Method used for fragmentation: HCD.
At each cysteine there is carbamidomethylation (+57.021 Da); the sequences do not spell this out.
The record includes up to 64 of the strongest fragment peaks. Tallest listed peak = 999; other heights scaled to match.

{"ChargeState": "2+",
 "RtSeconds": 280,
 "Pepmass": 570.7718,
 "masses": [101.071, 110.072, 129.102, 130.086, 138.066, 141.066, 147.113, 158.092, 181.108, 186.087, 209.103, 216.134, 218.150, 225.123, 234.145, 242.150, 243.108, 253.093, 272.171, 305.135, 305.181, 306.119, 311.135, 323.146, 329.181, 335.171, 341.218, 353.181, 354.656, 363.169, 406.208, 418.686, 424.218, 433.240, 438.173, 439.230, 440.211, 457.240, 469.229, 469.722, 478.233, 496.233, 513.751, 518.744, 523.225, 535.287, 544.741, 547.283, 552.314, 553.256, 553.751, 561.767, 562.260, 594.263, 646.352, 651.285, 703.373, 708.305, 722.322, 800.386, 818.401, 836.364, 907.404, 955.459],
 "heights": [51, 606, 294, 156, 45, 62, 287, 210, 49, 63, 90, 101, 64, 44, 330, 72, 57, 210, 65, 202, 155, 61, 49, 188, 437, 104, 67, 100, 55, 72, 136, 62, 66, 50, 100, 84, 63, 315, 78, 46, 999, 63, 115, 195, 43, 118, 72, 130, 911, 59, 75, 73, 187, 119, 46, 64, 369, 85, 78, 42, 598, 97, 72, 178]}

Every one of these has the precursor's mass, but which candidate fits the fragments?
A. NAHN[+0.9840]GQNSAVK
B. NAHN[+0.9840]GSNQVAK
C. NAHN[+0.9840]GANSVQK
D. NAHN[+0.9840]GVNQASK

Choice D (NAHN[+0.9840]GVNQASK). b and y ions matched in the spectrum: 10 for A, 11 for B, 10 for C and 20 for D.

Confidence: high, 99%
Labelled peaks:
imm(Q)	101.071
imm(H)	110.072
y1-H2O	129.102
y1-NH3	130.086
y1	147.113
a2	158.092
int AH-CO	181.108
b2	186.087
int AH	209.103
y2-H2O	216.134
y2	234.145
int NQ	243.108
int HN[+0.9840]	253.093
b3-H2O	305.135
y3	305.181
b3-NH3	306.119
b3	323.146
b7^2	354.656
b8^2	418.686
y4	433.240
b4	438.173
y9-H2O^2	469.229
y9-NH3^2	469.722
y9^2	478.233
y10^2	513.751
y5	547.283
prec-H2O^2	561.767
prec-NH3^2	562.260
b6	594.263
y6	646.352
y7	703.373
b7	708.305
y8-H2O	800.386
y8	818.401
b8	836.364
b9	907.404
y9	955.459